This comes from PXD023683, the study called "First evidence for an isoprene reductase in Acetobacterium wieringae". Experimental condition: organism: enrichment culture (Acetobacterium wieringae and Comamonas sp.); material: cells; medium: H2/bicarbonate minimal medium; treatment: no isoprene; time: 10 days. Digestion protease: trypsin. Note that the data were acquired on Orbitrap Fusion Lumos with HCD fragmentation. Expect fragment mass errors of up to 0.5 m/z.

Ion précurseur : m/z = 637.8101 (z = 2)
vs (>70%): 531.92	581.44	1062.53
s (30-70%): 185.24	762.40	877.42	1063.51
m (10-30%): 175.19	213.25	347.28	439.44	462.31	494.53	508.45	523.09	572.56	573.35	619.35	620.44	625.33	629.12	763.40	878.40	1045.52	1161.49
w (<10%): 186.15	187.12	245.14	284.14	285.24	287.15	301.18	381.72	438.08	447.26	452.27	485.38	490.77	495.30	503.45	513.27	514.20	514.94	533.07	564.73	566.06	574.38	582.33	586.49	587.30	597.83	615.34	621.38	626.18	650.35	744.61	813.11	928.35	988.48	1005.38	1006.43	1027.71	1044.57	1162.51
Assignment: IVGQDHYDTAR
Confidence in the match: 99%
Modified residues: none
Chemical formula: C54H83N17O19
Theoretical neutral mass: 1273.6051 Da
Share of listed intensity explained: 70%
Neutral mass: 1273.606 Da
Residues whose order the peaks leave open: T9-A10
Peak annotations:
175.19,y1
347.28,y3
462.31,y4
625.33,y5
762.40,y6
381.72,y6^2
877.42,y7
439.44,y7^2
503.45,y8^2
1062.53,y9
531.92,y9^2
1161.49,y10
581.44,y10^2
213.25,b2
513.27,b5
650.35,b6
928.35,b8
988.48,y8-NH3
494.53,y8-H2O^2
1044.57,y9-H2O
1045.52,y9-NH3
572.56,y10-H2O^2
185.24,a2
485.38,a5
629.12,p-H2O^2
626.18,y5+i
763.40,y6+i
878.40,y7+i
1063.51,y9+i
1162.51,y10+i